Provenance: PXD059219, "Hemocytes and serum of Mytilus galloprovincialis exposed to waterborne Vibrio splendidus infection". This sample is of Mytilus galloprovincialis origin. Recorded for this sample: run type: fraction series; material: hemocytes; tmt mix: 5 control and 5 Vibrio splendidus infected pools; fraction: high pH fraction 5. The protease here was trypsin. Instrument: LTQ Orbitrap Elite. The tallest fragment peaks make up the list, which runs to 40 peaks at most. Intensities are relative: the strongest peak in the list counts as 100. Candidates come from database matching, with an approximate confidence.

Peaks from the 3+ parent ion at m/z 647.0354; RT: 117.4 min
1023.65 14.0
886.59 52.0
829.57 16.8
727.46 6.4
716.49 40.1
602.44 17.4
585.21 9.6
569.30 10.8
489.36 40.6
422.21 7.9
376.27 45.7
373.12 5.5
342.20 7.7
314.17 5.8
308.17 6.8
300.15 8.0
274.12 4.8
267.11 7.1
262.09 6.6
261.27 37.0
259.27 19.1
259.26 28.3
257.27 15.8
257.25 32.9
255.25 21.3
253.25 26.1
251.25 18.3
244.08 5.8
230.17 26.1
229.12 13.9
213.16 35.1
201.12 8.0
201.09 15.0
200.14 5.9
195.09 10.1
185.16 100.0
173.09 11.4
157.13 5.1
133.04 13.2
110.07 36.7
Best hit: LVEALC[Carbamidomethyl]TEHGINLLK[TMT6plex]
Reliability: 99%
Also possible: n/a
Modified residues: carbamidomethylation on C6 and a TMT 6/10/11-plex tag on K15
Molecular formula: C83[13C]4H148N21[15N]O25S
Precursor mass error: +1.7 ppm
Bonds covered: 9 of 14
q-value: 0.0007
From protein: 40S ribosomal protein S12 (MGAL_10B089886, A0A8B6D961)
Position in protein: 70-84
Neutral mass: 1938.084 Da
Stretches of unproven order: L1-V2, A4-E8
Annotation:
1023.65 14.0 = y7
886.59 52.0 = y6
829.57 16.8 = y5
727.46 6.4 = unassigned
716.49 40.1 = y4
602.44 17.4 = y3
585.21 9.6 = unassigned
569.30 10.8 = unassigned
489.36 40.6 = y2
422.21 7.9 = internal HGIN
376.27 45.7 = y1
373.12 5.5 = unassigned
342.20 7.7 = b3
314.17 5.8 = internal EAL
308.17 6.8 = internal HGI
300.15 8.0 = internal VEA
274.12 4.8 = internal LC[Carbamidomethyl]
267.11 7.1 = internal EH
262.09 6.6 = internal C[Carbamidomethyl]T
261.27 37.0 = unassigned
259.27 19.1 = unassigned
259.26 28.3 = unassigned
257.27 15.8 = unassigned
257.25 32.9 = unassigned
255.25 21.3 = unassigned
253.25 26.1 = unassigned
251.25 18.3 = unassigned
244.08 5.8 = internal C[Carbamidomethyl]T-H2O
230.17 26.1 = cleaved tag
229.12 13.9 = internal VE
213.16 35.1 = b2
201.12 8.0 = internal VE-CO
201.09 15.0 = internal EA
200.14 5.9 = unassigned
195.09 10.1 = internal HG
185.16 100.0 = a2
173.09 11.4 = internal EA-CO
157.13 5.1 = unassigned
133.04 13.2 = C(cam) immonium
110.07 36.7 = H immonium